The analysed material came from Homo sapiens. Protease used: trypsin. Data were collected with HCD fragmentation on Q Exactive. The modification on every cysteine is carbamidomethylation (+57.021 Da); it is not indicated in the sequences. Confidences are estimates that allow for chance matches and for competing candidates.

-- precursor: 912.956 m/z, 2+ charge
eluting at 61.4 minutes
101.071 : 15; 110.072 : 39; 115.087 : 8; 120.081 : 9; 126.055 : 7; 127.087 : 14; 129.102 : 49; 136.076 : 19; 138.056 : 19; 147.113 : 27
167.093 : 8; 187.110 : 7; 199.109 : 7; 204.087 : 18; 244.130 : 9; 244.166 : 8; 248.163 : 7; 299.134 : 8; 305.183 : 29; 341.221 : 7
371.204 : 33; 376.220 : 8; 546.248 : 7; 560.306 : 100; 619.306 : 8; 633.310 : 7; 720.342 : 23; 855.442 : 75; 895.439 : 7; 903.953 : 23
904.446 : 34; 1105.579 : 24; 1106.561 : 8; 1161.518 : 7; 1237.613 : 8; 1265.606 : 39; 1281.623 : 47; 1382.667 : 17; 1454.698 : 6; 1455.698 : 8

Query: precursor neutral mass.
M = (m/z − 1.00728) × 2 = 1823.897 Da.

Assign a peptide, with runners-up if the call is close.
DVRPINVSSHCPSAGTK [99%]

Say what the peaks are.
110.072: immonium H; 129.102: y1-H2O; 147.113: y1; 187.110: a2; 248.163: y2; 305.183: y3; 371.204: b3; 376.220: y4; 560.306: y6; 633.310: b11^2+; 720.342: y7; 855.442: y16^2+; 903.953: prec-H2O^2+; 904.446: prec-NH3^2+; 1105.579: b10; 1237.613: a11; 1265.606: b11; 1454.698: y14; 1455.698: y14 isotope

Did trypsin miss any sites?
No site was missed.

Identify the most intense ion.
The peak at m/z 560.306 belongs to y6, i.e. the last 6 residues (PSAGTK), charge 1+.

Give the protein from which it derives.
Kallikrein-5 (KLK5, Q9Y337), residues 168 to 184.